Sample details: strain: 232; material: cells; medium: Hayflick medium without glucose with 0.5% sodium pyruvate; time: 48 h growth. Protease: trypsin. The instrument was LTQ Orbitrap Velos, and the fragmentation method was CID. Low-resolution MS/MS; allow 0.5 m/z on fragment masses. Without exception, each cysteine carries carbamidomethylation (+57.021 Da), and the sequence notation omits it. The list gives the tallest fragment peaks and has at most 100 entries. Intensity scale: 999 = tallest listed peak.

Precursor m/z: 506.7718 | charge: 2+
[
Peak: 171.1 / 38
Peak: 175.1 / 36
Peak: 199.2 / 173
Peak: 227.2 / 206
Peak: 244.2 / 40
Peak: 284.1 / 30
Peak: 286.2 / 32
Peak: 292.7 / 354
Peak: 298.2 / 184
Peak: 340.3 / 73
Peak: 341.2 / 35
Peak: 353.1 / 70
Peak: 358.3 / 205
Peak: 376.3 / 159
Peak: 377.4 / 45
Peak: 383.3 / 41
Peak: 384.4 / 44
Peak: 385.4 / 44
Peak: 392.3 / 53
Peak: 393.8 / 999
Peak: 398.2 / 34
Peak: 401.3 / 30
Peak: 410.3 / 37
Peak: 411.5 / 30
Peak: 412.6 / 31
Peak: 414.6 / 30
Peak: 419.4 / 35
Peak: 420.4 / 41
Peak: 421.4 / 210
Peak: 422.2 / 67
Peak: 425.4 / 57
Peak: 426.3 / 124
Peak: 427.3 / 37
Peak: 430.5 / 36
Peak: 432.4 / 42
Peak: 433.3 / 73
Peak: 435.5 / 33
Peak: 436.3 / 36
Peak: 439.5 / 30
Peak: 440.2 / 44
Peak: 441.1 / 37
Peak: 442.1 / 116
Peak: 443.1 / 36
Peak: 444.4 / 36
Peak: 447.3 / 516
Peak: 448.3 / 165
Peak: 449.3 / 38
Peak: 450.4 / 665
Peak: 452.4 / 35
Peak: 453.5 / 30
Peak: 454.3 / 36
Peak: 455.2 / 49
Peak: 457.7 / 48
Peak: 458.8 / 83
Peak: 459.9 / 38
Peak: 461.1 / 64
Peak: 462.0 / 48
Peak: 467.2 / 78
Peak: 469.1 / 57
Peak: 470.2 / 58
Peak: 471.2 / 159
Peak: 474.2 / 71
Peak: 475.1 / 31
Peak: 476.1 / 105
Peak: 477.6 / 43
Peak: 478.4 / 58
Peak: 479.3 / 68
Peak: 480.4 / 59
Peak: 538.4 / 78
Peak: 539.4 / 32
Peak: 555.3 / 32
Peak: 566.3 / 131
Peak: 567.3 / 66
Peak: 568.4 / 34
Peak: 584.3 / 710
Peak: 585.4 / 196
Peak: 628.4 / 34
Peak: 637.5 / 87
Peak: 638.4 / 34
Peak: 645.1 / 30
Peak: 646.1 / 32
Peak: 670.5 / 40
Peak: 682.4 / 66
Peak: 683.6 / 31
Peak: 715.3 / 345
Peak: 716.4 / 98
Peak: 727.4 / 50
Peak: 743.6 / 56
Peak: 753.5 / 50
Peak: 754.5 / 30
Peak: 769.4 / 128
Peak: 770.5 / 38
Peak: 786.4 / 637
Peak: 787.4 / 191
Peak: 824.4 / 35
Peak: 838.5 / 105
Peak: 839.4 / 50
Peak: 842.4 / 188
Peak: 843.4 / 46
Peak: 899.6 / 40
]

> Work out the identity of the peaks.
175.1 y1, 199.2 a2, 227.2 b2, 292.7 y5^2+, 298.2 b3, 358.3 y6^2+ or y3-H2O, 376.3 y3, 377.4 y3 13C, 393.8 y7^2+, 447.3 y4, 448.3 y4 13C, 450.4 y8^2+, 566.3 b5, 584.3 y5, 585.4 y5 13C, 637.5 b6, 638.4 b6 13C, 715.3 y6, 716.4 y6 13C, 769.4 y7-NH3, 770.5 y7-NH3 13C, 786.4 y7, 787.4 y7 13C, 838.5 b8, 839.4 b8 13C

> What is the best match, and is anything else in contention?
ILAMHANSR - confident

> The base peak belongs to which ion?
The ion y7^2+ accounts for m/z 393.8: the last 7 residues (AMHANSR), charge 2+.

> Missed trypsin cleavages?
No missed cleavages.